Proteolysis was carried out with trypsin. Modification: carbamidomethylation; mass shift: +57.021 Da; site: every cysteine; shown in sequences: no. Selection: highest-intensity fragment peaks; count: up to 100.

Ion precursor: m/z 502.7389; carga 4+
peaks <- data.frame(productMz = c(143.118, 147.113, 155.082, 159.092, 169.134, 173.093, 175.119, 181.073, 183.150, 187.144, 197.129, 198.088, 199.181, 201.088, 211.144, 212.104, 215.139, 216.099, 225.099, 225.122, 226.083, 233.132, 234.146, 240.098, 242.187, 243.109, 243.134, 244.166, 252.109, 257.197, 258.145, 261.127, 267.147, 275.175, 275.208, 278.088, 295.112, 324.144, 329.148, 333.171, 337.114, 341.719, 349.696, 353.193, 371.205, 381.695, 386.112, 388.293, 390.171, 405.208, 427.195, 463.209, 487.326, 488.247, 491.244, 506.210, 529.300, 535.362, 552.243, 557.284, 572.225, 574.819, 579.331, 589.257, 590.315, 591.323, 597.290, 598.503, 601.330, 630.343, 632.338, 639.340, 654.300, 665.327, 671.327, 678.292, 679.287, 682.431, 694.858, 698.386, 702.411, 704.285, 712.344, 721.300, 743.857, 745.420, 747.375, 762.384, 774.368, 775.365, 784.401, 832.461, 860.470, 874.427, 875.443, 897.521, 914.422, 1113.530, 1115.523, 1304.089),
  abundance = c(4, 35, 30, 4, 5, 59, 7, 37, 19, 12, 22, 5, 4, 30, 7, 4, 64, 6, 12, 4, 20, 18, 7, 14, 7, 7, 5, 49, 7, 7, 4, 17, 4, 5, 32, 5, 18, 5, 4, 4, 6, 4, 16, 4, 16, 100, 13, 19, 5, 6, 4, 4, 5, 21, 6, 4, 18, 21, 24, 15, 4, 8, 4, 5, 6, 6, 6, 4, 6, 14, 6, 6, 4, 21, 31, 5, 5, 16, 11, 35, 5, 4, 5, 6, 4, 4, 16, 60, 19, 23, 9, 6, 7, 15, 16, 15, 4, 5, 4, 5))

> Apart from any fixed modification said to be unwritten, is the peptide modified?
No.

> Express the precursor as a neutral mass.
Using (m/z − 1.00728) × 4, the mass is 2006.926 Da.

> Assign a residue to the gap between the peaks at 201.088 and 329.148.
A residue mass of 128.059, that of glutamine (Q), matches the observed gap of 128.060.

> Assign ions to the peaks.
147.11 y1 +K
275.21 y2 +K
388.29 y3 +I
535.36 y4 +F
682.43 y5 +F
341.72 y5^2
897.52 y7 +SQ
574.82 y9^2 +NH
639.34 y10^2 +E
201.09 b2 +AE
329.15 b3 +Q
257.20 y2-H2O
694.86 y11-NH3^2
173.09 a2

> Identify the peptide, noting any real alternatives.
1. AEQNCQENHSQFFIKK	secure
Likely interfering peptide: EIPLM[Oxidation]TER [z=2] - y1 175.12, b2 243.13, y3 405.21, y4 552.24, y5 665.33, y6 762.38